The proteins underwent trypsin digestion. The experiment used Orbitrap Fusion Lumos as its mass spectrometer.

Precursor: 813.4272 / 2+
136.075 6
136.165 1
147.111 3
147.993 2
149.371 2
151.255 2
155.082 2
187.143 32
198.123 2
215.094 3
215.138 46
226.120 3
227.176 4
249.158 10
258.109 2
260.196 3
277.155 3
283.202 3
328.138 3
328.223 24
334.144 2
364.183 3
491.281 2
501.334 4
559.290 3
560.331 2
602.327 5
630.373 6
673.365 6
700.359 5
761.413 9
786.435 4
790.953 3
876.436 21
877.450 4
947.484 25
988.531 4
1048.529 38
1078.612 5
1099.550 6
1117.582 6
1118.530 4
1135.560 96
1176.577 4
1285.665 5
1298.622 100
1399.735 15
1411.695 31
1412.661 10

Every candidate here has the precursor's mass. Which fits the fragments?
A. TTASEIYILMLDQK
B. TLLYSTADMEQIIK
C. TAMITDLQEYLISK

Answer: B
Ion matches (b and y): 1 for A, 14 for B and 1 for C.

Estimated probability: 99%
Peak identities:
1298.622 → y11
1135.560 → y10
215.138 → b2
1048.529 → y9
187.143 → a2
1411.695 → y12
947.484 → y8
328.223 → b3
876.436 → y7
761.413 → y6
136.075 → Imm-Y
630.373 → y5
1118.530 → y10-NH3
501.334 → y4
147.111 → y1
260.196 → y2
559.290 → y10-H2O 2+
364.183 → int. LYS
491.281 → b4
258.109 → int. EQ